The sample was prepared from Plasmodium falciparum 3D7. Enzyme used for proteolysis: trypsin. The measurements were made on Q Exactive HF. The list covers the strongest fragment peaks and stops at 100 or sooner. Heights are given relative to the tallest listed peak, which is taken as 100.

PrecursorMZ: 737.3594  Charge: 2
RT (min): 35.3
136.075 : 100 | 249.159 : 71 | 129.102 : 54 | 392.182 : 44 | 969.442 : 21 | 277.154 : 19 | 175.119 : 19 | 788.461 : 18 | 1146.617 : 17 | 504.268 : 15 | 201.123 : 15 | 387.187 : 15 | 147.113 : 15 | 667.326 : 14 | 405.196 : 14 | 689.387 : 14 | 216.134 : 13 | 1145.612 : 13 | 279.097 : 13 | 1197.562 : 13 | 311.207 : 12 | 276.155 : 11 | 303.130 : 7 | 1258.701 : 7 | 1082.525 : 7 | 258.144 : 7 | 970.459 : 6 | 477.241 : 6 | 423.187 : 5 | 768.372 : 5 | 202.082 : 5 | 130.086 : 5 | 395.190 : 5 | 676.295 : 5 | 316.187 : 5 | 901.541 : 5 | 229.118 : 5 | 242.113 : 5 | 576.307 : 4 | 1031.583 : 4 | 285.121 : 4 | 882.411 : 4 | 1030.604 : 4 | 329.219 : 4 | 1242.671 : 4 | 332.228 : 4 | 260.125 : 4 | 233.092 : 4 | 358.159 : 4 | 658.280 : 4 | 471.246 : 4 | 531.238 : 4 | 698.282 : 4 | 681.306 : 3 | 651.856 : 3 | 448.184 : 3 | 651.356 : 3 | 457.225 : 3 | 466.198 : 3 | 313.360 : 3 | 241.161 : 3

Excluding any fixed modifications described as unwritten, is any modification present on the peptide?
The answer is no.

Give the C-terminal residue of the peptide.
Lysine (K).

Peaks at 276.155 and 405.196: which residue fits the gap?
The observed gap, 129.041, agrees with the residue mass of glutamate (E), 129.043.

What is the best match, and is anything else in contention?
IYDISNTYVEEK [0.99]

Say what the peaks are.
136.075 → Imm-Y
249.159 → a2
129.102 → y1-18
392.182 → b3
969.442 → y8
277.154 → b2
504.268 → y4
201.123 → internal IS
387.187 → y3-18
147.113 → y1
667.326 → y5
405.196 → y3
279.097 → internal YD
1197.562 → y10
276.155 → y2
303.130 → internal SNT
1082.525 → y9
258.144 → y2-18
970.459 → b8
768.372 → y6
202.082 → internal SN
130.086 → y1-17
229.118 → internal DI
285.121 → internal SNT-18
882.411 → y7
358.159 → internal VEE

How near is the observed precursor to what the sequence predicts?
The calculated m/z comes out at 737.3590, for an error of +0.5 ppm.